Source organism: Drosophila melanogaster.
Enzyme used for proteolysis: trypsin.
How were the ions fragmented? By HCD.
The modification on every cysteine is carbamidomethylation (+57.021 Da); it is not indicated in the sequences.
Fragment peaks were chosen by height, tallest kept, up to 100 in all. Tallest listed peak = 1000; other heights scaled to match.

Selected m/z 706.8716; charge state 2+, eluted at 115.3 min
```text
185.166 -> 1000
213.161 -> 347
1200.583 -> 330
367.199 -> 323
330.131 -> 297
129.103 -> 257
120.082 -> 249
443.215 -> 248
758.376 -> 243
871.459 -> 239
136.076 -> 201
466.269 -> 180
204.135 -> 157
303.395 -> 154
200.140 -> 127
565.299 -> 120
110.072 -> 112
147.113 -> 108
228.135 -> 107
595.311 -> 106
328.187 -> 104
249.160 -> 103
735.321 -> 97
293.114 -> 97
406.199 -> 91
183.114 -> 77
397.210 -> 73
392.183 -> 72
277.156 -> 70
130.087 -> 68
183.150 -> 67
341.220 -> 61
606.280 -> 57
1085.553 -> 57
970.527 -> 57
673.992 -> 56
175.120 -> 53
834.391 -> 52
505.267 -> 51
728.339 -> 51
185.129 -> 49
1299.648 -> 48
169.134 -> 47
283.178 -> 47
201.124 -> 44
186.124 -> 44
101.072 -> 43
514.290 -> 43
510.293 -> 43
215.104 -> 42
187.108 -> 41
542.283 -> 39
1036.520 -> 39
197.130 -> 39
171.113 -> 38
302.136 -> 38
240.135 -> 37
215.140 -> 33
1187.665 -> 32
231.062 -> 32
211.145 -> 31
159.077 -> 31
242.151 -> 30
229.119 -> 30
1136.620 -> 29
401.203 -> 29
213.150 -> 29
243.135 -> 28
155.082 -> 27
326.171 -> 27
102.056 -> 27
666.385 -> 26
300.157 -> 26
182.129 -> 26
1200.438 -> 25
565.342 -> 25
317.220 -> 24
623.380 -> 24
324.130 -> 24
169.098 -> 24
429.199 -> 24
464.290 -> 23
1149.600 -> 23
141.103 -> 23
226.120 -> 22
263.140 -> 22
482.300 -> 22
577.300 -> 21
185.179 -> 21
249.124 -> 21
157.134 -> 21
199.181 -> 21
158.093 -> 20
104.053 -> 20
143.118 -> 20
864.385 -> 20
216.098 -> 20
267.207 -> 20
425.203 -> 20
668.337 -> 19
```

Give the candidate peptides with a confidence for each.
#1 LVDDVIYEVYGK [near certain]

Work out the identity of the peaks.
| m/z | ion |
|---|---|
| 147.113 | y1 |
| 204.135 | y2 |
| 367.199 | y3 |
| 466.269 | y4 |
| 595.311 | y5 |
| 758.376 | y6 |
| 871.459 | y7 |
| 970.527 | y8 |
| 1085.553 | y9 |
| 1200.583 | y10 |
| 1299.648 | y11 |
| 213.161 | b2 |
| 328.187 | b3 |
| 443.215 | b4 |
| 542.283 | b5 |
| 129.103 | y1-18 |
| 130.087 | y1-17 |
| 186.124 | y2-18 |
| 187.108 | y2-17 |
| 577.300 | y5-18 |
| 425.203 | b4-18 |
| 185.166 | a2 |
| 514.290 | a5 |
| 201.124 | internal-EV-28 |
| 215.104 | internal-VD |
| 229.119 | internal-EV |
| 231.062 | internal-DD |
| 249.160 | internal-IY-28 |
| 263.140 | internal-VY |
| 277.156 | internal-IY |
| 293.114 | internal-YE |
| 330.131 | internal-VDD |
| 392.183 | internal-YEV |
| 406.199 | internal-IYE |
| 429.199 | internal-VDDV |
| 505.267 | internal-VIYE |
| 102.056 | imm. E |
| 136.076 | imm. Y |

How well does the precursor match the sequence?
By calculation the m/z is 706.8690, which means an error of +3.6 ppm.

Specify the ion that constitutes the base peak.
m/z 185.166 is due to a2, that is, the first 2 residues (LV), charge 1+, minus CO.